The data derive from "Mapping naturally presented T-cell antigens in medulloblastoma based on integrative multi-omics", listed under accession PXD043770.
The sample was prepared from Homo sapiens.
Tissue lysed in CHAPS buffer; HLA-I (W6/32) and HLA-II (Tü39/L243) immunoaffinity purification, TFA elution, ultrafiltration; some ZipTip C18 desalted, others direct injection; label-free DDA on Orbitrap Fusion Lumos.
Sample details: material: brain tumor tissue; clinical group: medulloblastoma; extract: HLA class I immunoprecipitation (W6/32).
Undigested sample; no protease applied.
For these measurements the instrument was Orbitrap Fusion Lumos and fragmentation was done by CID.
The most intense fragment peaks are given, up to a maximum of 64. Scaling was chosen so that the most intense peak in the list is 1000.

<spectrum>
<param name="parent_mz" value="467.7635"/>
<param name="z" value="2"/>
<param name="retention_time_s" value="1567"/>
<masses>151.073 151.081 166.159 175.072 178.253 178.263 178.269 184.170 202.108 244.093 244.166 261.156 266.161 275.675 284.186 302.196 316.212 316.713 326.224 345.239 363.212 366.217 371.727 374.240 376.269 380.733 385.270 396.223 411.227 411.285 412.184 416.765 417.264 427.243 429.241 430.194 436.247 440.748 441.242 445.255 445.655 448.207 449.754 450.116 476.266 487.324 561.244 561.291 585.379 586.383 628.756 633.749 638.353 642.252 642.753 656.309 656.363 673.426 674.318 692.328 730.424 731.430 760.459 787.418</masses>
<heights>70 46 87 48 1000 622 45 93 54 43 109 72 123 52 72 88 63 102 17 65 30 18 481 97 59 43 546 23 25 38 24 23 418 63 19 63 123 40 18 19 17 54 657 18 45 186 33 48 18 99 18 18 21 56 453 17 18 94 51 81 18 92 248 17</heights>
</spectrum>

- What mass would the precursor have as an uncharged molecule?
  933.512 Da, where the mass equals 2 times (m/z − 1.00728).

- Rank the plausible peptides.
  #1 SSSSVLINK (prob. 99%)

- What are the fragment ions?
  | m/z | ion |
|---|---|
| 371.727 | y7-H2O^2 |
| 760.459 | y7 |
| 487.324 | y4 |
| 244.166 | y4^2 |
| 374.240 | y3 |
| 673.426 | y6 |
| 261.156 | y2 |
| 430.194 | b5-H2O |
| 448.207 | b5 |
| 175.072 | b2 |
| 561.291 | b6 |
| 380.733 | y7^2 |
| 244.093 | b3-H2O |
| 656.363 | b7-H2O |

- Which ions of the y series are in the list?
  y2, y3, y4, y6 and y7.

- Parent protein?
  Pleckstrin homology domain-containing family G member 1 (PLEKHG1, Q9ULL1), residues 1183 to 1191.

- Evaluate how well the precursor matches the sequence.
  The error is -0.7 ppm relative to the theoretical m/z of 467.7638.